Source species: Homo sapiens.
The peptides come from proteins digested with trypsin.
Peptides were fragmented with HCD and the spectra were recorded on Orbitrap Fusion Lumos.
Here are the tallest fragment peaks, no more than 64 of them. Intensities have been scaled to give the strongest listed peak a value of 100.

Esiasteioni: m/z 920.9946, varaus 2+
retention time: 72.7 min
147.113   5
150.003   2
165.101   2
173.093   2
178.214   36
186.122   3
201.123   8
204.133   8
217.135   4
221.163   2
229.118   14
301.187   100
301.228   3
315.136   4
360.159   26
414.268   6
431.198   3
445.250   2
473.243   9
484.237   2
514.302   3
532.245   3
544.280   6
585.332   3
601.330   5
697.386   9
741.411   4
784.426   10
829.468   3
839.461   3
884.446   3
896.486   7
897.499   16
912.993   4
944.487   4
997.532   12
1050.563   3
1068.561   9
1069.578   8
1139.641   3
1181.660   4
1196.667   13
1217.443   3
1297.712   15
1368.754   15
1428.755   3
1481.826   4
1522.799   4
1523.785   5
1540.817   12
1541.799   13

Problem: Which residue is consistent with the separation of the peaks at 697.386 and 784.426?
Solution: Observed 87.040, residue mass 87.032, matched to serine (S).

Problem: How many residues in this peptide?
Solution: 17 amino acid residues.

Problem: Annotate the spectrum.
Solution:
147.113 → y1+
204.133 → y2+
301.187 → y3+
414.268 → y4+
697.386 → y7+
784.426 → y8+
897.499 → y9+
1139.641 → y10+
1196.667 → y11+
1297.712 → y12+
1368.754 → y13+
1481.826 → y14+
741.411 → y14++
229.118 → b2+
360.159 → b3+
473.243 → b4+
544.280 → b5+
944.487 → b8+
1540.817 → b14+
186.122 → y2-H2O+
1522.799 → b14-H2O+
1523.785 → b14-NH3+
201.123 → a2+
445.250 → a4+
173.093 → int. AT

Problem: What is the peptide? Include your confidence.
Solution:
* DIMLATGK[+114.0429]LSPDAIPGK | 0.99